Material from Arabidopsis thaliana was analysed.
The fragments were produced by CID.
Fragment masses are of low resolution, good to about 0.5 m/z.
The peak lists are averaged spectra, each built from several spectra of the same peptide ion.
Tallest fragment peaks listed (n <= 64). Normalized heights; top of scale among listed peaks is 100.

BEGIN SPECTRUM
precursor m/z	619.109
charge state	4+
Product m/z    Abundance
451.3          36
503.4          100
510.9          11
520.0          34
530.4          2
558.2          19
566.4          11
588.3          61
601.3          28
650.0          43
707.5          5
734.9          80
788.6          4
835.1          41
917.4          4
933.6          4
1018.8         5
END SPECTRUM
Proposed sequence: [+304.2054]-WAMLGAAGIFIPEFLTK[+304.2054]
Confidence: high, 90%
Other contenders: none close
Modifications: an iTRAQ 8-plex tag on the N-terminus and an iTRAQ 8-plex tag on K17
Theoretical neutral mass: 2472.4064 Da
Protein's organism: Arabidopsis thaliana
Peaks accounted for:
451.3 → y1
503.4 → b7 2+
510.9 → y6-H2O 2+
520.0 → y6 2+
588.3 → b9 2+
650.0 → y8 2+
734.9 → y10 2+
788.6 → b4-H2O